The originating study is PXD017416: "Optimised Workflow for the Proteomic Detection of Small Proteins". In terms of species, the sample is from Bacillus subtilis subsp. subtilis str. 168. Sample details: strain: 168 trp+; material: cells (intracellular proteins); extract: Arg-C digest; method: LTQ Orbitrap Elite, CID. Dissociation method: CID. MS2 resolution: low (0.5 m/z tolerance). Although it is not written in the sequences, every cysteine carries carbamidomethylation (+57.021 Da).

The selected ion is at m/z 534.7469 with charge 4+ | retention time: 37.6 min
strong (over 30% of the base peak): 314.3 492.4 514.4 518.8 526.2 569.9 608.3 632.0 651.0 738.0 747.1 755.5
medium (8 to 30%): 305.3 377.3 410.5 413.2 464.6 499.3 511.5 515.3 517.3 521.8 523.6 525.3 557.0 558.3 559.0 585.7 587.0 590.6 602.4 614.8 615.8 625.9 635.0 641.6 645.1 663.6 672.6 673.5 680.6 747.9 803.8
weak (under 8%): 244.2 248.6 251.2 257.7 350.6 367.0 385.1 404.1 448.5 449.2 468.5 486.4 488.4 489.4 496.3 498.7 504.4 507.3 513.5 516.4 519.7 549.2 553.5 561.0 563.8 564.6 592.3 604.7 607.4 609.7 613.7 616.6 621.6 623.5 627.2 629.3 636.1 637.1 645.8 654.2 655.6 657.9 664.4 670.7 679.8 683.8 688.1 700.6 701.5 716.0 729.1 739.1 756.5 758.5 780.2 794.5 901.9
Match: WGADTMMDLSTGKDIHTTR (prob. 0.99)
Mods: none | Mass error: -8.9 ppm | From protein: Phosphomethylpyrimidine synthase (thiC, P45740) | Species: Bacillus subtilis | Measured neutral mass: 2134.958 Da | Order not fixed by the main ion series: T5-M6, S10-D14, T17-R19
Matched peaks: b2 (244.2); y5++ (314.3); y3 (377.3); y11+++ (410.5); y13+++ (492.4); b9++ (511.5); y4 (514.4); y4 M+1 (515.3); y10++ (558.3); y15+++ (569.9); y16+++ (608.3); y11++ (614.8); y17+++ (632.0); y18+++ (651.0); y12++ (672.6); y13++ (738.0); b14++ (755.5)